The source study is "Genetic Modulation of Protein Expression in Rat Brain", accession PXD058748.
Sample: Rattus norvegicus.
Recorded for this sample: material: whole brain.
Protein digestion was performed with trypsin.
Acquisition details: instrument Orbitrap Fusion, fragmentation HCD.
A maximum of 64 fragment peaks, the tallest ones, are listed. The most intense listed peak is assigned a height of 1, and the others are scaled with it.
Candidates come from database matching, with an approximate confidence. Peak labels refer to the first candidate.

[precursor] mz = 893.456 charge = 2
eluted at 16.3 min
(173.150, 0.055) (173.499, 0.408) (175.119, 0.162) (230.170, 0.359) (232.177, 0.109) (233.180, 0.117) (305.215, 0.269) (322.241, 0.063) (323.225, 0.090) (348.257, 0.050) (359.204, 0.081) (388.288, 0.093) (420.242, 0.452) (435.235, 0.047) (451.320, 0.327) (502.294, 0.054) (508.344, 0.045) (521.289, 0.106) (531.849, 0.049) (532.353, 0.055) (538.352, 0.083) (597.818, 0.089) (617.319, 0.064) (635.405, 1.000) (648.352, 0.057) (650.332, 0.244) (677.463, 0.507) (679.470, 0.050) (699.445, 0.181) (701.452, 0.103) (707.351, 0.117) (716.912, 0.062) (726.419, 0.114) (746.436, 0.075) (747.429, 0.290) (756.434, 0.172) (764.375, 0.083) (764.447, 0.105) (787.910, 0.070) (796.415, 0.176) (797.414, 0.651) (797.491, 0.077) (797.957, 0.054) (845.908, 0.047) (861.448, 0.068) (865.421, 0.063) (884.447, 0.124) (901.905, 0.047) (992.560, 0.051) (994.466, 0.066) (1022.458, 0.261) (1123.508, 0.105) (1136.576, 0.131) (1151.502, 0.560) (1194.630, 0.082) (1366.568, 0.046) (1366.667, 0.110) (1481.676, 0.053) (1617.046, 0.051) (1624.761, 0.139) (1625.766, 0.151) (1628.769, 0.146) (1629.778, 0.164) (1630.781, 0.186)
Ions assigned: {"451.32": "y1 +K[TMTpro]", "538.35": "y2 +S", "635.41": "y3 +P", "764.45": "y4 +E", "1136.58": "y8", "1366.67": "y10 +TE", "420.24": "b1 +[TMTpro]-D", "521.29": "b2 +T", "650.33": "b3 +E", "707.35": "b4 +G", "764.38": "b5 +G", "1022.46": "b7 +EE", "1151.50": "b8 +E", "746.44": "y4-H2O", "994.47": "a7", "1123.51": "a8", "884.45": "precursor-H2O^2", "305.22": "intact tag"}
Candidate: [TMTpro]-DTEGGEEEPSK[TMTpro] [confident]
Explained intensity: 42% | Bonds covered: 9 of 10 | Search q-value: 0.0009 | Precursor neutral mass: 1784.897 Da